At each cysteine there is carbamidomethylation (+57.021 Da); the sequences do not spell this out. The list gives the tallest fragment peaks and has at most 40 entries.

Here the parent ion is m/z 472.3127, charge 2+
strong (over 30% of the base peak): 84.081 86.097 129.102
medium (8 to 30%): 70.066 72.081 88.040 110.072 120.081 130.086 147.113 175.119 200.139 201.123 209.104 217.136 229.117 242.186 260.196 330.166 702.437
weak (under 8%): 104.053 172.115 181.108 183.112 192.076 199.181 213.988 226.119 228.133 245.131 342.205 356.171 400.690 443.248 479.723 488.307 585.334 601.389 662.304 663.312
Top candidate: LKTLDILK
P(correct): 98%
Mods: none | Chemical formula: C44H82N10O12 | Error: -0.6 ppm | Explained intensity: 57% | Bonds covered: 5 of 7 | Source protein: Microtubule-associated protein futsch (DPMN_103399, A0A9D4H9P8) | Species: Dreissena polymorpha
Annotation: y1+ 147.113 | y2+ 260.196 | y4+ 488.307 | y5+ 601.389 | y6+ 702.437 | b2+ 242.186 | y1-H2O+ 129.102 | y1-NH3+ 130.086 | internal TLD 330.166 | internal TLDI 443.248 | imm. K-NH3 84.081 | imm. L/I 86.097 | imm. D 88.040

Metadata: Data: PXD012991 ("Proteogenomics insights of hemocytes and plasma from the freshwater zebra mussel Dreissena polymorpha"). Organism(s): Dreissena polymorpha. The protease here was trypsin. What were the spectra measured on? Q Exactive.